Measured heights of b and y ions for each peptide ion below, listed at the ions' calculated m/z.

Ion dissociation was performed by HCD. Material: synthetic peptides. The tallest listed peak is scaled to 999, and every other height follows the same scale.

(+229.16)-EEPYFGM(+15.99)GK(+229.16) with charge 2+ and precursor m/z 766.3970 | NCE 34
359.2128 609 b1
376.2757 130 y1
433.2972 300 y2
488.2554 999 b2
522.7729 30 y7^2+
580.3326 20 y3
585.3082 80 b3
637.3541 80 y4
748.3715 170 b4
784.4225 40 y5
895.4399 90 b5
947.4858 10 y6
952.4614 70 b6
1044.5386 70 y7

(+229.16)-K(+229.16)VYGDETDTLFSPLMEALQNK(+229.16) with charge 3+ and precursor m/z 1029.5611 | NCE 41
294.2177 30 b1^2+
343.7519 50 b2^2+
376.2757 180 y1
425.2836 50 b3^2+
453.7943 20 b4^2+
490.3187 290 y2
511.3078 450 b5^2+
575.8290 170 b6^2+
587.4281 170 b1
618.3773 210 y3
626.3529 100 b7^2+
683.8664 999 b8^2+
686.4965 80 b2
731.4613 160 y4
734.3902 360 b9^2+
790.9323 90 b10^2+
802.4984 140 y5
849.5599 50 b3
864.4664 30 b11^2+
906.5813 10 b4
931.5410 80 y6
1021.6083 130 b5
1062.5815 50 y7
1150.6509 30 b6
1272.7184 50 y9
1359.7504 20 y10
1366.7255 60 b8
1467.7732 20 b9

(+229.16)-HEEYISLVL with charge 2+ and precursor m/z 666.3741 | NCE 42
132.1019 40 y1
231.1703 120 y2
367.2291 280 b1
394.6924 360 b4^2+
451.2345 20 b5^2+
494.7505 60 b6^2+
496.2717 270 b2
625.3143 999 b3
788.3776 609 b4
901.4617 120 b5
988.4937 110 b6

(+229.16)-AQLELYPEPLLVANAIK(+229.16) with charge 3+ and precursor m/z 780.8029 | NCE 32
301.2073 10 b1
376.2757 410 y1
429.2659 20 b2
489.3598 450 y2
542.3500 30 b3
560.3969 190 y3
584.3868 80 y9^2+
671.3926 160 b4
674.4398 430 y4
697.4344 30 y11^2+
745.4769 500 y5
778.9661 10 y12^2+
784.4766 440 b5
844.5453 270 y6
947.5400 999 b6
957.6295 80 y7
1070.7135 20 y8
1167.7662 80 y9
1173.6353 529 b8
1383.7721 70 b10
1393.8616 20 y11
1496.8562 30 b11
1595.9246 10 b12

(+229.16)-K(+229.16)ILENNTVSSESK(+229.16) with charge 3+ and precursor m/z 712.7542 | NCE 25
294.2177 20 b1^2+
350.7597 30 b2^2+
376.2757 80 y1
407.3018 80 b3^2+
433.2451 10 y6^2+
463.3078 240 y2
471.8231 150 b4^2+
483.7689 10 y7^2+
585.8660 180 b6^2+
587.4281 10 b1
592.3503 120 y3
636.3898 639 b7^2+
679.3824 240 y4
685.9240 999 b8^2+
729.4401 330 b9^2+
766.4144 699 y5
772.9561 100 b10^2+
813.5963 10 b3
837.4774 230 b11^2+
865.4828 190 y6
880.9933 60 b12^2+
942.6389 20 b4
966.5305 50 y7
1056.6818 10 b5
1080.5735 20 y8
1170.7247 20 b6
1194.6163 40 y9
1271.7723 10 b7
1323.6589 20 y10

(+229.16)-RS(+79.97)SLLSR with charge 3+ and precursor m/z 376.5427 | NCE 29
175.1190 400 y1
188.1212 40 y3^2+
193.6393 400 b1^2+
244.6632 20 y4^2+
262.1510 390 y2
277.1385 599 b2^2+
320.6545 90 b3^2+
375.2350 999 y3
386.2713 30 b1
433.7386 70 b5^2+
488.3191 230 y4
575.3511 519 y5

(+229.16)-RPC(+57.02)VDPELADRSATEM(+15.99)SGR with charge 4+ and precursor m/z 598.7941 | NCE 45
175.1190 150 y1
193.6393 30 b1^2+
232.1404 80 y2
242.1657 30 b2^2+
319.1725 70 y3
322.1810 50 b3^2+
371.7152 20 b4^2+
386.2713 50 b1
429.2287 999 b5^2+
466.2079 20 y4
477.7551 40 b6^2+
483.3241 100 b2
513.6031 20 b11^3+
542.2764 200 b7^2+
598.8184 70 b8^2+
599.9753 10 b14^3+
634.3370 40 b9^2+
642.9896 20 b15^3+
691.8504 70 b10^2+
742.4232 20 b4
857.4501 120 b5
1083.5454 40 b7

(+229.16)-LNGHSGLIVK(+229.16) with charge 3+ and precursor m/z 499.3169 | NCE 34
326.1924 410 b4^2+
343.2543 70 b1
369.7084 390 b5^2+
376.2757 589 y1
398.2192 939 b6^2+
454.7612 519 b7^2+
457.2972 60 b2
475.3441 999 y2
511.3032 100 b8^2+
514.3187 360 b3
588.4282 619 y3
651.3776 100 b4
701.5123 100 y4
758.5338 180 y5
795.4311 60 b6
845.5658 120 y6